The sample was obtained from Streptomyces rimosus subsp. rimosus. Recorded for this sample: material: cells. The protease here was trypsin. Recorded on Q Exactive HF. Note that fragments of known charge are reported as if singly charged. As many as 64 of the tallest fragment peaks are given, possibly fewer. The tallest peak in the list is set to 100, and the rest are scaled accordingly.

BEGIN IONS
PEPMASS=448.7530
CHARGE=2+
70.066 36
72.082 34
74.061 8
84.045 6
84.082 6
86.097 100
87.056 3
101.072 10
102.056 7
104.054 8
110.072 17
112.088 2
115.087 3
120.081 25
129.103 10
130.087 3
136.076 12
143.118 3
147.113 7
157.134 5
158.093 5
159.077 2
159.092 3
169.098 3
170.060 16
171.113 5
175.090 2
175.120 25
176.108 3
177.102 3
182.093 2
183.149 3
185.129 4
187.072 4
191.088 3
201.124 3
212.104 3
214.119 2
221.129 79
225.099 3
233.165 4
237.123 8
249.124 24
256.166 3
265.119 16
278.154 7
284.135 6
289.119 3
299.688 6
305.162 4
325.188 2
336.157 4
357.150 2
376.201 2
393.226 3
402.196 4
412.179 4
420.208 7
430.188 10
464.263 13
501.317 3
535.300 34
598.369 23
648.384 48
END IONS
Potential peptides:
1. TFLAAAFR | high
Mass error: -0.2 ppm
Intensity explained: 54%
Backbone bonds with an ion: 5 of 7
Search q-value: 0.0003
Protein's organism: Streptomyces rimosus
Observed mass: 895.491 Da
Order not shown by the fragments: T1-F2, A6-F7
Ion assignments:
a1 74.061
imm. L/I 86.097
imm. R-NH3 112.088
imm. F 120.081
int(LA-CO) 157.134
y1-NH3 158.093
y1 175.120
int(LA) 185.129
int(AAA) 214.119
a2 221.129
b2 249.124
int(LAA) 256.166
y2-NH3 305.162
y3-NH3 376.201
y3 393.226
y4 464.263
y5 535.300
y6 648.384